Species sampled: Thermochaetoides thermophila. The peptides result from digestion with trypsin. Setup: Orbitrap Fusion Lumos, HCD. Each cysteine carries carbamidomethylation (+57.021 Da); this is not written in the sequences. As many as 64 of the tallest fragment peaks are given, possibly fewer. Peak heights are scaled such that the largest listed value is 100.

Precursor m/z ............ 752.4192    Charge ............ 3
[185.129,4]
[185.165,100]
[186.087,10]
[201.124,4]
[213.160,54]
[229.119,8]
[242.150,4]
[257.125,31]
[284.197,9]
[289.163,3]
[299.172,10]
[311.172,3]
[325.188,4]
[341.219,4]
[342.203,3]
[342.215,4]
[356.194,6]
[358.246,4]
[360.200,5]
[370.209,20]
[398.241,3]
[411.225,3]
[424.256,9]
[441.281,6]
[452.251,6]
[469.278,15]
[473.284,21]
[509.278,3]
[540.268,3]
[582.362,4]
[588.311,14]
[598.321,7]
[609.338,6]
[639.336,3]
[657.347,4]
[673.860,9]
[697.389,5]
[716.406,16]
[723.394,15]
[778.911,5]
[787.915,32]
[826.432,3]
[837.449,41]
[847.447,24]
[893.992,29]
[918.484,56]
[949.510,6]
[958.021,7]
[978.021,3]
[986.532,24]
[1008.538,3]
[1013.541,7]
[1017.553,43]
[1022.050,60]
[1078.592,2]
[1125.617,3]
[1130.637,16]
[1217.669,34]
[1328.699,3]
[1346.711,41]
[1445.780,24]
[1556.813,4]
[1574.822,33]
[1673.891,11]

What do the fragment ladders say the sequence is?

Converting the precursor at m/z 752.4192 (3+) to neutral mass gives 2254.236 Da.

From a start of water plus a proton (19.018), the y ions read from the C-terminal end:
y2 289.163: +270.145 = a mass that would fit N + R
y3 360.200: +71.037 = A
y4 473.284: +113.084 = L/I
y5 588.311: +115.027 = D
y6 716.406: +128.095 = K
y7 847.447: +131.041 = M
y8 918.484: +71.037 = A
y9 1017.553: +99.069 = V
y10 1130.637: +113.084 = L/I
y11 1217.669: +87.032 = S
y12 1346.711: +129.042 = E
y13 1445.780: +99.069 = V
y14 1574.822: +129.042 = E
y15 1673.891: +99.069 = V
Remaining mass between the last y ion and MH+: 581.35 = a gap (residues unknown)

From a start of one proton (1.007), the b ions read from the N-terminal end:
b2 213.160: +212.153 = a mass that would fit L/I + V
b3 284.197: +71.037 = A
b4 341.219: +57.022 = G
b5 469.278: +128.059 = Q
b6 582.362: +113.084 = L/I
b ion 1125.617: +543.255 = a gap (residues unknown)

That gives {212.153}AGQLVEVESLVAMKDLA{270.145}; these steps do not settle the rest. I and L are not distinguished.

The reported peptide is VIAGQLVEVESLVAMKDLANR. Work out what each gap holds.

212.153 = VI (calculated 212.152)
270.145 = NR (calculated 270.144)
The whole peptide comes to 2254.236 Da, against 2254.236 measured.

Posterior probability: 99%
Annotated peaks:
185.165	a2
1022.050	y19 2+
918.484	y8
213.160	b2
1017.553	y9
837.449	y15 2+
1346.711	y12
1217.669	y11
1574.822	y14
787.915	y14 2+
257.125	int. AGQ
893.992	y16 2+
986.532	y18 2+
1445.780	y13
847.447	y7
473.284	y4
370.209	int. IAGQ
1130.637	y10
716.406	y6
469.278	b5
723.394	y13 2+
588.311	y5
1673.891	y15
186.087	int. GQ
299.172	int. GQL
284.197	b3
673.860	y12 2+
229.119	int. VE
1013.541	y19-NH3 2+
958.021	y17 2+
609.338	y11 2+
441.281	a5
452.251	b5-NH3
949.510	y17-NH3 2+
778.911	y14-H2O 2+
360.200	y3
201.124	int. SL
341.219	b4
582.362	b6
242.150	int. QL
1556.813	y14-H2O
185.129	int. IA
342.203	int. LVE
398.241	int. GQLV
509.278	y9 2+
1328.699	y12-H2O
289.163	y2
978.021	y18-NH3 2+
1125.617	b11
1078.592	y20 2+